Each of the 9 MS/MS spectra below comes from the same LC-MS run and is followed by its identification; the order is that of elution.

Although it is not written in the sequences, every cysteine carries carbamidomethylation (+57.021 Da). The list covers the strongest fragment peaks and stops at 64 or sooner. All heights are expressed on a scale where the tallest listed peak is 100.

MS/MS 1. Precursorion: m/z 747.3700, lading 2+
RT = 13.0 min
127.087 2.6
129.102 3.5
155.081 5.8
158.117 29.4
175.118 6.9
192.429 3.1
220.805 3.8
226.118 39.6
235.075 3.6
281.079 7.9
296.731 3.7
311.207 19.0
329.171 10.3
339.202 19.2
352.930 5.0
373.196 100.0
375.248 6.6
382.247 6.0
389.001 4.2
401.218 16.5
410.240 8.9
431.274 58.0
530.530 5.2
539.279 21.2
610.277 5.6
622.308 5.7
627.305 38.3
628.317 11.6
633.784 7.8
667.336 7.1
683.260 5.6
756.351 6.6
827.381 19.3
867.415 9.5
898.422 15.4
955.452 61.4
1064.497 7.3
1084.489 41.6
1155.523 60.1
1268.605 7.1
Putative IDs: {"PGALAEGAAEPEPQ[+0.9840]R": "firm, 99%"}
Chemical formula: C63H100N18O24
Precursor mass error: +6.5 ppm
From protein: Telomeric repeat-binding factor 2-interacting protein 1 (TERF2IP, Q9NYB0)
Precursor neutral mass: 1492.725 Da
Matched peaks: 127.087 -> a(2); 155.081 -> b(2); 175.118 -> y(1); 226.118 -> b(3); 311.207 -> a(4); 339.202 -> b(4); 401.218 -> y(3); 410.240 -> b(5); 539.279 -> b(6); 610.277 -> y(5)-NH3; 627.305 -> y(5); 667.336 -> b(8); 756.351 -> y(6); 827.381 -> y(7); 867.415 -> b(10); 898.422 -> y(8); 955.452 -> y(9); 1084.489 -> y(10); 1155.523 -> y(11); 1268.605 -> y(12)

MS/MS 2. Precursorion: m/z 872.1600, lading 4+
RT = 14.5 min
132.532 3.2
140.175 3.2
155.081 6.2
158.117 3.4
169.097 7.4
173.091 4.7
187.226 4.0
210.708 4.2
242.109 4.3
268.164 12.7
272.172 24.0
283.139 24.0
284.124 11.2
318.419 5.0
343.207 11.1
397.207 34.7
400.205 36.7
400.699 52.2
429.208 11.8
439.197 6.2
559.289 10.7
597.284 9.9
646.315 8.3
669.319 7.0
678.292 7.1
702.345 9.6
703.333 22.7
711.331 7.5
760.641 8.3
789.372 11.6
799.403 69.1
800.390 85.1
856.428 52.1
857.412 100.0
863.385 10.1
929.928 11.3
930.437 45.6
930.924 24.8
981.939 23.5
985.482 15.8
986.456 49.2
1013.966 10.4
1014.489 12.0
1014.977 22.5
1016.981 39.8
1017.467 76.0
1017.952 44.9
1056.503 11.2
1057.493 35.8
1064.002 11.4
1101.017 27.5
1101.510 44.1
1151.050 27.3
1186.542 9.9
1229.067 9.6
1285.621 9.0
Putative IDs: {"SSPGQPEAGPEGAQERPSQAAPAVEAEGPGSSQ[+0.9840]APR": "good, 90%"}
Chemical formula: C143H225N45O57
Precursor mass error: +0.5 ppm
From protein: Alpha-taxilin (TXLNA, P40222)
Precursor neutral mass: 3484.611 Da
Matched peaks: 155.081 -> PG internal; 169.097 -> AP internal; 268.164 -> PAV internal; 272.172 -> y(2); 283.139 -> PGQ internal; 284.124 -> GPE internal; 343.207 -> y(3); 397.207 -> PAVE internal; 400.699 -> y(8)(2+); 429.208 -> y(9)(2+); 439.197 -> b(5)-H2O; 559.289 -> y(5); 646.315 -> y(6); 703.333 -> y(7); 789.372 -> y(17)-H2O(2+); 800.390 -> y(8); 857.412 -> y(9); 986.456 -> y(10); 1016.981 -> b(21)(2+); 1056.503 -> b(22)-H2O(2+); 1057.493 -> y(11); 1101.017 -> b(23)(2+); 1101.510 -> b(23)(2+) 13C; 1186.542 -> y(12); 1285.621 -> y(13)

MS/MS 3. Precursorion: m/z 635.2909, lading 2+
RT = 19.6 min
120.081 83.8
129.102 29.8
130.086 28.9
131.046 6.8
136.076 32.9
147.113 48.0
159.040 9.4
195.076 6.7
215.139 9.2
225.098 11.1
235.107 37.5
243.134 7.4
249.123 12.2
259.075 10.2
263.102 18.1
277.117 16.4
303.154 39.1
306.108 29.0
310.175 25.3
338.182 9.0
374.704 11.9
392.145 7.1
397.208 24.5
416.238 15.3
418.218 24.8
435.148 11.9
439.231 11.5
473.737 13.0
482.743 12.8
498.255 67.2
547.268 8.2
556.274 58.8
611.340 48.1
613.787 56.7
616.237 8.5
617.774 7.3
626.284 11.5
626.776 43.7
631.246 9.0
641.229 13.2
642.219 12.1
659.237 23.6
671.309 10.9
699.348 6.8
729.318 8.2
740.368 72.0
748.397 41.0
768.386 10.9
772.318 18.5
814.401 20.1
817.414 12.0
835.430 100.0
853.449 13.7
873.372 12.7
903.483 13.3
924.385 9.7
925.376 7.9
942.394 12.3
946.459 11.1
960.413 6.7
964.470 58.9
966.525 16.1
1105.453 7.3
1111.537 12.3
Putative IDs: {"[+43.0058]-DFESHITSYK": "firm, 99%"}
Chemical formula: C56H80N14O20
Precursor mass error: -0.1 ppm
Precursor neutral mass: 1268.567 Da
Matched peaks: 120.081 -> immonium F; 129.102 -> y(1)-H2O; 130.086 -> y(1)-NH3; 131.046 -> a(1); 136.076 -> immonium Y; 147.113 -> y(1); 159.040 -> b(1); 215.139 -> IT internal; 225.098 -> SH internal; 249.123 -> FE-CO internal; 277.117 -> FE internal; 306.108 -> b(2); 310.175 -> y(2); 338.182 -> SHI internal; 374.704 -> y(6)(2+); 397.208 -> y(3); 418.218 -> y(7)(2+); 435.148 -> b(3); 439.231 -> SHIT internal; 473.737 -> y(8)-H2O(2+); 482.743 -> y(8)(2+); 498.255 -> y(4); 547.268 -> y(9)-H2O(2+); 556.274 -> y(9)(2+); 611.340 -> y(5); 626.284 -> prec-H2O(2+); 626.776 -> prec-NH3(2+); 631.246 -> a(5); 641.229 -> b(5)-H2O; 659.237 -> b(5); 748.397 -> y(6); 772.318 -> b(6); 817.414 -> y(7)-H2O; 835.430 -> y(7); 873.372 -> b(7); 942.394 -> b(8)-H2O; 946.459 -> y(8)-H2O; 960.413 -> b(8); 964.470 -> y(8); 1105.453 -> b(9)-H2O; 1111.537 -> y(9)

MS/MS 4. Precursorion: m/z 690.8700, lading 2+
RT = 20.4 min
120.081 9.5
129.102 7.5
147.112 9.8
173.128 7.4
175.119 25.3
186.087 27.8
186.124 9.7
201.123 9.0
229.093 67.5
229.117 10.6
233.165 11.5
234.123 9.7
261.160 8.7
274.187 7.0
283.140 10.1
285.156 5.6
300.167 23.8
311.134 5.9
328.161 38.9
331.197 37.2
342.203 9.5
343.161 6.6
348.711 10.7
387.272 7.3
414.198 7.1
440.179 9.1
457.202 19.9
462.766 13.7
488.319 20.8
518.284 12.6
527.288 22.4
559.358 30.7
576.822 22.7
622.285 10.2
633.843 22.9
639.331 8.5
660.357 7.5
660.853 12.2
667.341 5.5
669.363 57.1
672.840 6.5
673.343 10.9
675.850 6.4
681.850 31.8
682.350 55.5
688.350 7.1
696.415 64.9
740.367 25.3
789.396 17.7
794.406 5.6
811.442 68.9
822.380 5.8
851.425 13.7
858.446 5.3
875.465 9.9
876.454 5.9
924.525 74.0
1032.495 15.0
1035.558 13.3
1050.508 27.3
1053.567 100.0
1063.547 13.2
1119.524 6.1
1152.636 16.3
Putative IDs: {"[+43.0058]-ANVELDHATLVR": "firm, 99%"}
Chemical formula: C58H97N19O20
Precursor mass error: +7.0 ppm
From protein: Transducin beta-like protein 2 (TBL2, Q9Y4P3)
Precursor neutral mass: 1379.725 Da
Matched peaks: 175.119 -> y(1); 201.123 -> VE-CO internal; 229.093 -> b(2); 229.117 -> VE internal; 274.187 -> y(2); 300.167 -> a(3); 311.134 -> b(3)-NH3; 328.161 -> b(3); 342.203 -> VEL internal; 343.161 -> NVE internal; 348.711 -> y(6)(2+); 387.272 -> y(3); 440.179 -> b(4)-NH3; 457.202 -> b(4); 462.766 -> y(8)(2+); 488.319 -> y(4); 518.284 -> y(9)-H2O(2+); 527.288 -> y(9)(2+); 559.358 -> y(5); 576.822 -> y(10)(2+); 633.843 -> y(11)(2+); 682.350 -> prec-NH3(2+); 696.415 -> y(6); 811.442 -> y(7); 822.380 -> b(7); 924.525 -> y(8); 1035.558 -> y(9)-H2O; 1053.567 -> y(9); 1152.636 -> y(10)

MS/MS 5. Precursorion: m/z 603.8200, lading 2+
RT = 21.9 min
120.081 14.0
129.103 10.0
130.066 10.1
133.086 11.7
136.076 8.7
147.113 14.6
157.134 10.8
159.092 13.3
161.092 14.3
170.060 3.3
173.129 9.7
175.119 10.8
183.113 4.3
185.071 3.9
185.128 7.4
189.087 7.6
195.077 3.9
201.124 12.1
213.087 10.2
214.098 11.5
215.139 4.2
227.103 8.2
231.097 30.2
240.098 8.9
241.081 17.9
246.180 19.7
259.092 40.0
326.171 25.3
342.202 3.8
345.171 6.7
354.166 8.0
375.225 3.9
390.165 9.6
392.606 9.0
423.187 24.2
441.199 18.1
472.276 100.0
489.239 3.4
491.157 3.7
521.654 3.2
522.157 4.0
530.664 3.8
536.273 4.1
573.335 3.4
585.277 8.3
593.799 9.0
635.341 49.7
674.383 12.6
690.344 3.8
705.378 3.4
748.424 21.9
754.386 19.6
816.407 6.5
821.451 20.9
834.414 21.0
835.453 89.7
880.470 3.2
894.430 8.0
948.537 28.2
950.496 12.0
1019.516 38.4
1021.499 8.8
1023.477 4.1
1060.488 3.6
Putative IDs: {"EQ[+0.9840]ISLYPEVK": "firm, 99%"}
Chemical formula: C55H87N11O19
Precursor mass error: +6.2 ppm
From protein: NADH dehydrogenase [ubiquinone] 1 alpha subcomplex assembly factor 4 (NDUFAF4, Q9P032)
Precursor neutral mass: 1205.625 Da
Matched peaks: 129.103 -> y(1)-H2O; 136.076 -> immonium Y; 147.113 -> y(1); 173.129 -> IS-CO internal; 183.113 -> IS-H2O internal; 201.124 -> IS internal; 227.103 -> PE internal; 231.097 -> a(2); 241.081 -> b(2)-H2O; 246.180 -> y(2); 259.092 -> b(2); 326.171 -> PEV internal; 354.166 -> b(3)-H2O; 375.225 -> y(3); 390.165 -> YPE internal; 441.199 -> b(4)-H2O; 472.276 -> y(4); 635.341 -> y(5); 748.424 -> y(6); 835.453 -> y(7); 948.537 -> y(8)

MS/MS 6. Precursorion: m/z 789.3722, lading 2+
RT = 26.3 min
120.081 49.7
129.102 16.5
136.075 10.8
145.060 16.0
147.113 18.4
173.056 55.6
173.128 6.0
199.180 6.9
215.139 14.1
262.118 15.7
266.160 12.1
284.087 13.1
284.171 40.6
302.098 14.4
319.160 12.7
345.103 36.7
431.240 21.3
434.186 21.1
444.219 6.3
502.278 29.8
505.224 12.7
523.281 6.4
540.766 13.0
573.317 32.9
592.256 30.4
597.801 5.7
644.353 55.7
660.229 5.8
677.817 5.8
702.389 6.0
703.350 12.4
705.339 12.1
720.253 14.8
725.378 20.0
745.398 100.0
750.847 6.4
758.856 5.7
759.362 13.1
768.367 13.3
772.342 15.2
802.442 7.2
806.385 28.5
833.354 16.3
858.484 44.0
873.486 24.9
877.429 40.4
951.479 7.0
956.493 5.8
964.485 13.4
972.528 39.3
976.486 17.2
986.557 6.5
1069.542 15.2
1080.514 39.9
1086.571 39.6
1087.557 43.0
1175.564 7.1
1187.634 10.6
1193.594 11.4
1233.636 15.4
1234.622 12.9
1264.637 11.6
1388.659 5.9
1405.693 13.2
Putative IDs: {"[+43.0058]-EGDFNNLTAAAFHK": "firm, 99%"}
Chemical formula: C69H100N20O23
Precursor mass error: +1.8 ppm
From protein: Periodic tryptophan protein 2 homolog (PWP2, Q15269)
Precursor neutral mass: 1576.730 Da
Matched peaks: 120.081 -> immonium F; 129.102 -> y(1)-H2O; 145.060 -> a(1); 147.113 -> y(1); 173.056 -> b(1); 215.139 -> LT internal; 262.118 -> FN internal; 266.160 -> y(2)-H2O; 284.171 -> y(2); 345.103 -> b(3); 431.240 -> y(3); 502.278 -> y(4); 573.317 -> y(5); 644.353 -> y(6); 703.350 -> y(13)(2+); 720.253 -> b(6); 745.398 -> y(7); 858.484 -> y(8); 972.528 -> y(9); 1069.542 -> y(10)-NH3; 1086.571 -> y(10); 1233.636 -> y(11); 1388.659 -> y(13)-NH3; 1405.693 -> y(13)

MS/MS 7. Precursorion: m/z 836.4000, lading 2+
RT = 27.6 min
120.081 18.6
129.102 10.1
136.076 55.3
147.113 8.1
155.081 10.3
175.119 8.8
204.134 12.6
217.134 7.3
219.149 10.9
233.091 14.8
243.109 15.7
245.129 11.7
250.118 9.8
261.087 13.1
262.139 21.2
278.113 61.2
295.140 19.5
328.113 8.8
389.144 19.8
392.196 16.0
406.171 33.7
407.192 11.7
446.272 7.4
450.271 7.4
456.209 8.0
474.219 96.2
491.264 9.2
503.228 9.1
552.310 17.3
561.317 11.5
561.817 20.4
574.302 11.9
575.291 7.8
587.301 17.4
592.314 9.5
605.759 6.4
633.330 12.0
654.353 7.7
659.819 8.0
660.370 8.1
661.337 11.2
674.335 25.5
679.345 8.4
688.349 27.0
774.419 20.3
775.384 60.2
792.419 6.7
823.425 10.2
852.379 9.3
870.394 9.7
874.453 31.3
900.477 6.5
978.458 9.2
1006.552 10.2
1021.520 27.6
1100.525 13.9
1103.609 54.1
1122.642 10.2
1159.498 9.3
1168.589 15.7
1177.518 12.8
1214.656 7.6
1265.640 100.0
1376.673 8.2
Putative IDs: {"YNQPFFVTSLPDDK via the M+1 peak": "good, 85%", "something unlisted": "speculative, 15%"}
Chemical formula: C78H111N17O24
From protein: Tripeptidyl-peptidase 2 (TPP2, P29144)
Precursor neutral mass: 1670.785 Da (M+1 peak)
Matched peaks: 120.081 -> immonium F; 129.102 -> y(1)-H2O; 136.076 -> immonium Y; 147.113 -> y(1); 217.134 -> PF-CO internal; 243.109 -> NQ internal; 245.129 -> PF internal; 250.118 -> a(2); 261.087 -> b(2)-NH3; 262.139 -> y(2); 278.113 -> b(2); 328.113 -> PDD internal; 389.144 -> b(3)-NH3; 392.196 -> PFF internal; 406.171 -> b(3); 456.209 -> y(4)-H2O; 474.219 -> y(4); 491.264 -> PFFV internal; 503.228 -> b(4); 587.301 -> y(5); 592.314 -> PFFVT internal; 633.330 -> y(11)(2+); 674.335 -> y(6); 679.345 -> PFFVTS internal; 688.349 -> y(12)-H2O(2+); 775.384 -> y(7); 874.453 -> y(8); 1021.520 -> y(9); 1168.589 -> y(10); 1265.640 -> y(11); 1376.673 -> y(12)-NH3

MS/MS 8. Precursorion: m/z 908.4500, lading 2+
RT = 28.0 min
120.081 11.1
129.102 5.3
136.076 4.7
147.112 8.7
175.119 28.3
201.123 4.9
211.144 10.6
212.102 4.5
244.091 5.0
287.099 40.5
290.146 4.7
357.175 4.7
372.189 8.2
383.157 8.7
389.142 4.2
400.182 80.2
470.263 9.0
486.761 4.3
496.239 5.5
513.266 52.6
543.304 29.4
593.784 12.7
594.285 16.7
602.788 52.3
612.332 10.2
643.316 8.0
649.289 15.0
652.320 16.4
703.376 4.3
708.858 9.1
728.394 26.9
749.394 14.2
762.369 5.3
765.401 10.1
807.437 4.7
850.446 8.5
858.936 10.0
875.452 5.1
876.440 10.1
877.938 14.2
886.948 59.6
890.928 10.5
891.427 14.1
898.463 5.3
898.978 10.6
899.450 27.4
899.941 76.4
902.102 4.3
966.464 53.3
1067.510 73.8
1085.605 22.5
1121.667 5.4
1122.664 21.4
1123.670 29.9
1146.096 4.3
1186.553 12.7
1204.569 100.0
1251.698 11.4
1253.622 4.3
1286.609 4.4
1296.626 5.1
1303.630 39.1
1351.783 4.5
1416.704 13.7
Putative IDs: {"[+43.0058]-GGELLVHTGFLGSSQDR": "firm, 99%"}
Chemical formula: C77H122N24O27
Precursor mass error: -3.1 ppm
From protein: Type-1 angiotensin II receptor-associated protein (AGTRAP, Q6RW13)
Precursor neutral mass: 1814.885 Da
Matched peaks: 120.081 -> immonium F; 175.119 -> y(1); 244.091 -> QD internal; 287.099 -> b(3); 290.146 -> y(2); 372.189 -> a(4); 400.182 -> b(4); 513.266 -> b(5); 593.784 -> y(11)-H2O(2+); 594.285 -> y(11)-H2O(2+) 13C; 602.788 -> y(11)(2+); 612.332 -> b(6); 643.316 -> y(12)-H2O(2+); 649.289 -> y(6); 652.320 -> y(12)(2+); 708.858 -> y(13)(2+); 749.394 -> b(7); 762.369 -> y(7); 765.401 -> y(14)(2+); 850.446 -> b(8); 891.427 -> y(8)-H2O; 899.450 -> prec-H2O(2+); 899.941 -> prec-NH3(2+); 966.464 -> y(9); 1067.510 -> y(10); 1186.553 -> y(11)-H2O; 1204.569 -> y(11); 1286.609 -> y(12)-NH3; 1303.630 -> y(12)

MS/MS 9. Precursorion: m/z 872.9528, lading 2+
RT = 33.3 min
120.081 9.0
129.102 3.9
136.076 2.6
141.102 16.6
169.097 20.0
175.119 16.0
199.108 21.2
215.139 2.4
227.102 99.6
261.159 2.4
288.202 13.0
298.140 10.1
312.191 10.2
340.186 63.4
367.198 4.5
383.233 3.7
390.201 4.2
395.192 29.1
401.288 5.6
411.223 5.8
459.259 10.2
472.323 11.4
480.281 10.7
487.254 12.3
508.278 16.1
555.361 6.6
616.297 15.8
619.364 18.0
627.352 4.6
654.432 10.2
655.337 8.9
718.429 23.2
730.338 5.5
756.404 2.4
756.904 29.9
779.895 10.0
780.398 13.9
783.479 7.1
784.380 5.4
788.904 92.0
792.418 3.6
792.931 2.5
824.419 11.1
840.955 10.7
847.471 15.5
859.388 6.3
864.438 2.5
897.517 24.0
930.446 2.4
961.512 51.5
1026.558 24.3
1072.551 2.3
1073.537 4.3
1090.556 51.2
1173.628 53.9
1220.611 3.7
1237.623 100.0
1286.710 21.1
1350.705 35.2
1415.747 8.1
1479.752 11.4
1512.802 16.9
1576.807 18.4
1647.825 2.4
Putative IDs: {"PAPEIFENEVM[+15.9949]ALLR": "firm, 99%"}
Chemical formula: C78H125N19O24S
Precursor mass error: +2.6 ppm
From protein: Succinate dehydrogenase assembly factor 2, mitochondrial (SDHAF2, Q9NX18)
Precursor neutral mass: 1743.891 Da
Matched peaks: 120.081 -> immonium F; 141.102 -> a(2); 169.097 -> b(2); 175.119 -> y(1); 199.108 -> PE-CO internal; 227.102 -> PE internal; 261.159 -> IF internal; 288.202 -> y(2); 298.140 -> APE internal; 340.186 -> PEI internal; 367.198 -> a(4); 390.201 -> EIF internal; 395.192 -> b(4); 401.288 -> y(3); 411.223 -> APEI internal; 472.323 -> y(4); 480.281 -> a(5); 487.254 -> PEIF internal; 508.278 -> b(5); 555.361 -> y(5)-CH4SO; 616.297 -> PEIFE internal; 619.364 -> y(5); 654.432 -> y(6)-CH4SO; 718.429 -> y(6); 730.338 -> PEIFEN internal; 756.904 -> y(13)-CH4SO(2+); 779.895 -> y(13)-H2O(2+); 780.398 -> y(13)-NH3(2+); 784.380 -> b(7); 788.904 -> y(13)(2+); 824.419 -> y(14)(2+); 840.955 -> prec-CH4SO(2+); 847.471 -> y(7); 864.438 -> prec-NH3(2+); 897.517 -> y(8)-CH4SO; 961.512 -> y(8); 1026.558 -> y(9)-CH4SO; 1072.551 -> y(9)-H2O; 1073.537 -> y(9)-NH3; 1090.556 -> y(9); 1173.628 -> y(10)-CH4SO; 1237.623 -> y(10); 1286.710 -> y(11)-CH4SO; 1350.705 -> y(11); 1415.747 -> y(12)-CH4SO; 1479.752 -> y(12); 1512.802 -> y(13)-CH4SO; 1576.807 -> y(13); 1647.825 -> y(14)

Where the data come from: The sample derives from Homo sapiens. Sample conditions: run type: fraction series; strain: HEK293; material: cells; fraction: 07. Protein digestion was performed with trypsin. Ion dissociation was performed by HCD.